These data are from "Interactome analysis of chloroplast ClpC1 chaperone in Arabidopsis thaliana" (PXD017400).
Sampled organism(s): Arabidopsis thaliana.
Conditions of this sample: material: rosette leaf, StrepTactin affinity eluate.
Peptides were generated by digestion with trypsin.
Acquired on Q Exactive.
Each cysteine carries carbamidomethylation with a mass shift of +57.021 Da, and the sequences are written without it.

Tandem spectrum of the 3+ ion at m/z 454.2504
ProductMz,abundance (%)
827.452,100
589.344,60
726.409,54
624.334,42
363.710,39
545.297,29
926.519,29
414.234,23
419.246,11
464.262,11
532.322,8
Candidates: {"ISAYVTHGIFPR": 0.99}
Mass error: -0.4 ppm | Explained intensity: 97% | Residues whose order the peaks leave open: S2-Y4, P11-R12
Fragment ions: 363.710: y(6)^2; 414.234: y(7)^2; 419.246: y(3); 532.322: y(4); 545.297: b(10)^2; 589.344: y(5); 624.334: y(11)^2; 726.409: y(6); 827.452: y(7); 926.519: y(8)